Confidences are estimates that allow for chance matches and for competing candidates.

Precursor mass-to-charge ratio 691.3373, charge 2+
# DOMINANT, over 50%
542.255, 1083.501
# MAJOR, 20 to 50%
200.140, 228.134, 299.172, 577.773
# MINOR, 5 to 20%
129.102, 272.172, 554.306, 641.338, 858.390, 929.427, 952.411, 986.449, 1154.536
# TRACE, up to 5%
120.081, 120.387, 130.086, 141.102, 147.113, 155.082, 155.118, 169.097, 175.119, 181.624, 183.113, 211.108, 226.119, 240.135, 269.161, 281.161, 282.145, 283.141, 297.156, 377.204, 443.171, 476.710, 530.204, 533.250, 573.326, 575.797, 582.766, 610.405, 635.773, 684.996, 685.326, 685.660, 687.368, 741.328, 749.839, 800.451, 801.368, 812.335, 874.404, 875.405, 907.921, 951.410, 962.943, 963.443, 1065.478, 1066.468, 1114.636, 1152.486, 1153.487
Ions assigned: 175.119 [y1 +R], 272.172 [y2 +P], 554.306 [y5 +PGQ], 641.338 [y6 +S], 801.368 [y7 +C[Carbamidomethyl]], 858.390 [y8 +G], 929.427 [y9 +A], 986.449 [y10 +G], 1083.501 [y11 +P], 542.255 [y11(2+)], 1154.536 [y12 +A], 577.773 [y12(2+)], 228.134 [b2 +NI], 299.172 [b3 +A], 1066.468 [y11-NH3], 533.250 [y11-H2O(2+)], 211.108 [b2-NH3], 281.161 [b3-H2O], 282.145 [b3-NH3], 200.140 [a2], 141.102 [int AP-CO], 155.082 [int PG], 169.097 [int AP], 226.119 [int QP], 283.141 [int PGQ], 297.156 [int APGA], 443.171 [int PGAGC[Carbamidomethyl]], 530.204 [int PGAGC[Carbamidomethyl]S]
Suggested sequence: NIAPGAGC[Carbamidomethyl]SPGQPR
Probability correct: 99%
Mods: carbamidomethylation on C8
Error: +2.3 ppm
Share of listed intensity explained: 85%
Backbone bonds with an ion: 10 of 13
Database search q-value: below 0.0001
Precursor neutral mass: 1380.660 Da
Stretches of unproven order: N1-I2, P10-Q12

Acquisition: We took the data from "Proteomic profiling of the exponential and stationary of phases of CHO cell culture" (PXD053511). Source species: Cricetulus griseus. Enzyme used for proteolysis: trypsin. Setup: Orbitrap Eclipse, HCD.